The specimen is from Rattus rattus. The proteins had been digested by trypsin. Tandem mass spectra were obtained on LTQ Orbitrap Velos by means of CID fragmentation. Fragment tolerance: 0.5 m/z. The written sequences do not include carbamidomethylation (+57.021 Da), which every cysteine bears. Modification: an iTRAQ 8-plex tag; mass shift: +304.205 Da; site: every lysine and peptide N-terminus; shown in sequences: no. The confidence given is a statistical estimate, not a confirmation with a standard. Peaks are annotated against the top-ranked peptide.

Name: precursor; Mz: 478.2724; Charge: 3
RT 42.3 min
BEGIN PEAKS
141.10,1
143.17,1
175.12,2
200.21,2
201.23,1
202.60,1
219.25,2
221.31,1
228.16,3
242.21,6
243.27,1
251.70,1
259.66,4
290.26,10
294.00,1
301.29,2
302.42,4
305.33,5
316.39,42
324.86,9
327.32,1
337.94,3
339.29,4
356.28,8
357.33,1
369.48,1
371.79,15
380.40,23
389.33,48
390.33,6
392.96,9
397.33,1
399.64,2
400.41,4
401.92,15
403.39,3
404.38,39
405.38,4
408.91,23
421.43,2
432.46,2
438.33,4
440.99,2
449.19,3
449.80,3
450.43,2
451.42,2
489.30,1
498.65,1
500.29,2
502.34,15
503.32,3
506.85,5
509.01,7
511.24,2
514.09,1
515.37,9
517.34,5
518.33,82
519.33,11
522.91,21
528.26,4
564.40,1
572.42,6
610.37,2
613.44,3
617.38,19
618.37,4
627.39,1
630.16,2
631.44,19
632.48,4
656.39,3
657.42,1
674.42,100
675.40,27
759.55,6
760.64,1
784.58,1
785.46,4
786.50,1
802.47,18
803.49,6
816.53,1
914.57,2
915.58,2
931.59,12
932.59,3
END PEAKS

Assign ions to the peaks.
y1 +R 175.12; y2 +D 290.26; y3 +V 389.33; y4 +I 502.34; y5 +D 617.38; y6 +G 674.42; y6^2 337.94; y7 +Q 802.47; y7^2 401.92; y9^2 +NL 515.37; b1 +V 404.38; b2 +N 518.33; b3 +L 631.44; b3^2 316.39; b4 +Q 759.55; b4^2 380.40; b5^2 +G 408.91; b6 +D 931.59; b7^2 +I 522.91; b8^2 +V 572.42; y6-H2O 656.39; y7-NH3 785.46; y7-H2O^2 392.96; b2-H2O 500.29; b3-H2O 613.44; y3 iso1 390.33; b1 iso1 405.38; y4 iso1 503.32; b2 iso1 519.33; y5 iso1 618.37; b3 iso1 632.48; y6-H2O iso1 657.42; y6 iso1 675.40; b4 iso1 760.64; y7-NH3 iso1 786.50; y7 iso1 803.49; b6 iso1 932.59

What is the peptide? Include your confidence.
1. VNLQGDIVDR (99%)